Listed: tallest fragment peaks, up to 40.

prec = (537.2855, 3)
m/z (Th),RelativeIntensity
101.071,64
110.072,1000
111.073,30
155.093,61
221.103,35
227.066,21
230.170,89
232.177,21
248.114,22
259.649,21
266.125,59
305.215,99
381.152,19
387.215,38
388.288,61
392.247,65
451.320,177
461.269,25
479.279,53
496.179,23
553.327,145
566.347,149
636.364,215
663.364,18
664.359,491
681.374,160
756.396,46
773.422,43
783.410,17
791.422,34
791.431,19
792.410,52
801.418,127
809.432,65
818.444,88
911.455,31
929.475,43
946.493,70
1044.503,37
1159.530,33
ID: [+304.2071]-SSGQHQN[+0.9840]DK[+304.2071]
Reliability: almost certain, 99%
Could also be: -
Calculated monoisotopic mass: 1608.8353 Da | Mass error: -0.4 ppm | Explained intensity: 82% | Bonds covered: 7 of 8 | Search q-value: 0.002 | Species: Homo sapiens | Neutral mass: 1608.835 Da | Order not fixed by the main ion series: G3-Q4
Annotation: [(451.32, "y1"), (566.35, "y2"), (681.37, "y3"), (809.43, "y4"), (946.49, "y5"), (392.25, "b1"), (479.28, "b2"), (664.36, "b4"), (801.42, "b5"), (929.48, "b6"), (1044.50, "b7"), (1159.53, "b8"), (663.36, "y3-H2O"), (791.42, "y4-H2O"), (792.41, "y4-NH3"), (461.27, "b2-H2O"), (783.41, "b5-H2O"), (636.36, "a4"), (773.42, "a5"), (266.13, "int QH"), (381.15, "int HQN[+0.9840]"), (496.18, "int HQN[+0.9840]D"), (101.07, "imm Q"), (110.07, "imm H"), (305.22, "tag ion"), (111.07, "imm H iso1")]

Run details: The sample material stems from Homo sapiens. The sample: strain: HepaRG. enzyme=trypsin.